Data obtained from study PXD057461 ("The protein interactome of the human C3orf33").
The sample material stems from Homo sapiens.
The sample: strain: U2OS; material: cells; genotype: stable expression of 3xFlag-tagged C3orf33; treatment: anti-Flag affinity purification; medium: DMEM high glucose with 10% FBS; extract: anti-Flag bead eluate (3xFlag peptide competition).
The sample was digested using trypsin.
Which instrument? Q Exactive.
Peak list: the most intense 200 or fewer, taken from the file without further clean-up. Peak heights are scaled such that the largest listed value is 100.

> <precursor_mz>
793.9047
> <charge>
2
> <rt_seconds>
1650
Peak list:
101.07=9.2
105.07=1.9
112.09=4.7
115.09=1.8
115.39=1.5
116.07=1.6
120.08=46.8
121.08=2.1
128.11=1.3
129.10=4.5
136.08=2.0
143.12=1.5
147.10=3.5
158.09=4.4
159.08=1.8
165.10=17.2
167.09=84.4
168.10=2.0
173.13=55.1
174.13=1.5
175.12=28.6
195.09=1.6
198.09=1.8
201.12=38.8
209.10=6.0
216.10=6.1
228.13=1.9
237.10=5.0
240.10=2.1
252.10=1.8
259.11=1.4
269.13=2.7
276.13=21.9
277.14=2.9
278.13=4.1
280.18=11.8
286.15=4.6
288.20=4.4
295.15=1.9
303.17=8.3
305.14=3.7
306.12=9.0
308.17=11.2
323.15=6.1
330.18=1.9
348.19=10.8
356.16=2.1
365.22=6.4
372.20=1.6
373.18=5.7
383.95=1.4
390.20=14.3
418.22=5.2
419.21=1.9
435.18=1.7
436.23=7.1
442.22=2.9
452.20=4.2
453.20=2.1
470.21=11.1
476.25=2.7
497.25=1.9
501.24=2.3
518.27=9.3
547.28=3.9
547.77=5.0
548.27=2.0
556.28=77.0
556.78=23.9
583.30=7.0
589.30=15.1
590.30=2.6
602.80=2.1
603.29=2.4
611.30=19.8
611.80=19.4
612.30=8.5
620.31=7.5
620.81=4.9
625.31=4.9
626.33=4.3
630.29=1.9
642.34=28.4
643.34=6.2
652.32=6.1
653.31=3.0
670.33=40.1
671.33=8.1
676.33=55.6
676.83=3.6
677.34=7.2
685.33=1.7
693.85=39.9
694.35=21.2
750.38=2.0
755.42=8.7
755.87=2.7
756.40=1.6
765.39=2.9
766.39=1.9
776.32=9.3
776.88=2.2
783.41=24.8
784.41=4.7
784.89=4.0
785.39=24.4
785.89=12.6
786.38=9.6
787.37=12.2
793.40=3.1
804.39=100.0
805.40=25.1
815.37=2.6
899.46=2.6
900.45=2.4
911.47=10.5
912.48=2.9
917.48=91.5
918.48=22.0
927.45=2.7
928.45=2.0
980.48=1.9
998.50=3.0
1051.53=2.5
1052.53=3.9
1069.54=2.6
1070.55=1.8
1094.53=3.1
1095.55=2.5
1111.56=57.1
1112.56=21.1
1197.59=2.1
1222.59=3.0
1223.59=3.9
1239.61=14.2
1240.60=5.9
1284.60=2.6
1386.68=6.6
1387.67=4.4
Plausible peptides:
- SIFQH[Carbamidomethyl]IQSAQSQR (prob. 0.90)
Modifications: carbamidomethylation on H5 | Elemental formula: C67H107N23O22 | Precursor error: -0.8 ppm | Bond coverage: 12 of 12 | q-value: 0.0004 | Protein match: Thyroid hormone receptor-associated protein 3 (THRAP3, Q9Y2W1) | Observed mass: 1585.795 Da | Order not shown by the fragments: none
Annotated peaks: 101.07 -> immonium Q; 120.08 -> immonium F; 121.08 -> immonium F iso1; 158.09 -> y1-17; 159.08 -> int(SA); 173.13 -> a2; 174.13 -> a2 iso1; 175.12 -> y1; 198.09 -> int(QS-18); 201.12 -> b2; 216.10 -> int(QS); 276.13 -> int(FQ); 280.18 -> int(H[Carbamidomethyl]I-28); 286.15 -> y2-17; 295.15 -> int(QH[Carbamidomethyl]-28); 303.17 -> y2; 308.17 -> int(H[Carbamidomethyl]I); 323.15 -> int(QH[Carbamidomethyl]); 330.18 -> b3-18; 348.19 -> b3; 372.20 -> y3-18; 373.18 -> y3-17; 436.23 -> int(QH[Carbamidomethyl]I); 470.21 -> int(FQH[Carbamidomethyl]); 476.25 -> b4; 501.24 -> y4-17; 518.27 -> y4; 547.28 -> y9-18^2+; 547.77 -> y9-17^2+; 548.27 -> y9-17^2+ iso1; 556.28 -> y9^2+; 556.78 -> y9^2+ iso1; 583.30 -> int(IFQH[Carbamidomethyl]); 589.30 -> y5; 590.30 -> y5 iso1; 611.30 -> y10-18^2+; 611.80 -> y10-18^2+ iso1; 612.30 -> y10-18^2+ iso2; 620.31 -> y10^2+; 620.81 -> y10^2+ iso1; 642.34 -> a5; 643.34 -> a5 iso1; 652.32 -> b5-18; 653.31 -> b5-17; 670.33 -> b5; 671.33 -> b5 iso1; 676.33 -> y6; 677.34 -> y6 iso1; 685.33 -> y11-17^2+; 693.85 -> y11^2+; 694.35 -> y11^2+ iso1; 750.38 -> y12^2+; 755.42 -> a6; 765.39 -> b6-18; 783.41 -> b6; 784.41 -> b6 iso1; 784.89 -> p-18^2+; 785.39 -> p-17^2+; 785.89 -> p-17^2+ iso1; 786.38 -> y7-18; 787.37 -> y7-17; 804.39 -> y7; 805.40 -> y7 iso1; 899.46 -> y8-18; 900.45 -> y8-17; 911.47 -> b7; 912.48 -> b7 iso1; 917.48 -> y8; 918.48 -> y8 iso1; 980.48 -> b8-18; 998.50 -> b8; 1051.53 -> b9-18; 1069.54 -> b9; 1070.55 -> b9 iso1; 1094.53 -> y9-17; 1111.56 -> y9; 1112.56 -> y9 iso1; 1197.59 -> b10; 1222.59 -> y10-17; 1223.59 -> y10-17 iso1; 1239.61 -> y10; 1240.60 -> y10 iso1; 1386.68 -> y11; 1387.67 -> y11 iso1